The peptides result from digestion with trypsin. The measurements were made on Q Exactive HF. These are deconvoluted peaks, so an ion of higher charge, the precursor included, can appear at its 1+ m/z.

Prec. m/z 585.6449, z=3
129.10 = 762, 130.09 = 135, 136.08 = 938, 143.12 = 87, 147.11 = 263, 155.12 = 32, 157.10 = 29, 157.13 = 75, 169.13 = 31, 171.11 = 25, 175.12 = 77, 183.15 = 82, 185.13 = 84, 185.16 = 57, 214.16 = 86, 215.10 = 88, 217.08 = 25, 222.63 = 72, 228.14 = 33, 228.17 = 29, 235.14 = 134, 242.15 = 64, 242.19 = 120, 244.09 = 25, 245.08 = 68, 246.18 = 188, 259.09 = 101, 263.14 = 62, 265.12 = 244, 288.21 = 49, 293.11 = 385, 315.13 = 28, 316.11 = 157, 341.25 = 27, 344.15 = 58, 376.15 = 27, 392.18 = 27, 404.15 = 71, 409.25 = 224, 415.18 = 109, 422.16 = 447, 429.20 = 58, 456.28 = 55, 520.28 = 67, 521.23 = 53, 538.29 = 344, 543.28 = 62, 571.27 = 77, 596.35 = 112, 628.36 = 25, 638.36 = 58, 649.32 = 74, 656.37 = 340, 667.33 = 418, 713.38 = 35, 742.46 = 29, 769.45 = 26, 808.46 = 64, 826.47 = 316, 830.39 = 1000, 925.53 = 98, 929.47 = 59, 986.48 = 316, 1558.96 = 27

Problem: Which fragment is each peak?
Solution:
m/z 830.39: y6
m/z 136.08: Imm-Y
m/z 129.10: y1-18
m/z 422.16: YEE internal
m/z 667.33: y5
m/z 293.11: YE internal
m/z 538.29: y4
m/z 656.37: b6
m/z 826.47: b8
m/z 986.48: y8
m/z 147.11: y1
m/z 265.12: YE-28 internal
m/z 409.25: y3
m/z 246.18: y2
m/z 316.11: DEA internal
m/z 130.09: y1-17
m/z 235.14: VY-28 internal
m/z 242.19: b2
m/z 415.18: VDEA internal
m/z 259.09: EE internal
m/z 925.53: b9
m/z 215.10: VD internal
m/z 143.12: LG-28 internal
m/z 185.13: AL internal
m/z 157.13: AL-28 internal
m/z 649.32: y5-18
m/z 404.15: YEE-18 internal
m/z 245.08: DE internal
m/z 520.28: y4-18
m/z 242.15: ALG internal
m/z 808.46: b8-18
m/z 263.14: VY internal
m/z 929.47: y7
m/z 429.20: DEAL internal
m/z 638.36: b6-18
m/z 344.15: VDE internal
m/z 456.28: b4
m/z 521.23: VYEE internal
m/z 157.10: GV internal
m/z 228.17: y2-18
m/z 341.25: b3
m/z 392.18: VYE internal
m/z 769.45: b7
m/z 217.08: DE-28 internal
m/z 628.36: a6
m/z 171.11: LG internal

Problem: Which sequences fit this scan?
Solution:
* LKVDEALGVYEEYVK 99%

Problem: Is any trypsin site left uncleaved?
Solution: 1 (after K2).

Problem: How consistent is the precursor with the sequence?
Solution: Expected m/z 585.6452; deviation -0.5 ppm.

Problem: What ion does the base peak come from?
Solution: m/z 830.39 is due to y6, that is, the last 6 residues (YEEYVK), charge 1+.